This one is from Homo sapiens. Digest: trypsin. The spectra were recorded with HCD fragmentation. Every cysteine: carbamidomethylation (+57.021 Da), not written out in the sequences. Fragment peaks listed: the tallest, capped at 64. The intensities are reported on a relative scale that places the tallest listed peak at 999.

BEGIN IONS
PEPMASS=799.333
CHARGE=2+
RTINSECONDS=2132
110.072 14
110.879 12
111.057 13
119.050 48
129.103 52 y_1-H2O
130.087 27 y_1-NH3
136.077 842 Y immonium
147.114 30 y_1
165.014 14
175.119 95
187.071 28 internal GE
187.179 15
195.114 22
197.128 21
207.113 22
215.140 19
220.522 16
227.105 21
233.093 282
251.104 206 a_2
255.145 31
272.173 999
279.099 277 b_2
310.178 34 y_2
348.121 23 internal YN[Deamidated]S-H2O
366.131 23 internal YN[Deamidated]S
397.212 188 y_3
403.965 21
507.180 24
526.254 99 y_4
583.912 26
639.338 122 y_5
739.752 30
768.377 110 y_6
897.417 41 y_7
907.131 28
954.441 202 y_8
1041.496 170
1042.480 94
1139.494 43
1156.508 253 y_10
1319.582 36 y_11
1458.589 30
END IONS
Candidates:
#1 YDYN[Deamidated]SGEELESYK (99%)
Formula: C70H96N14O29
Theoretical neutral mass: 1596.6468 Da
Bonds covered: 10 of 12
Taxon: Homo sapiens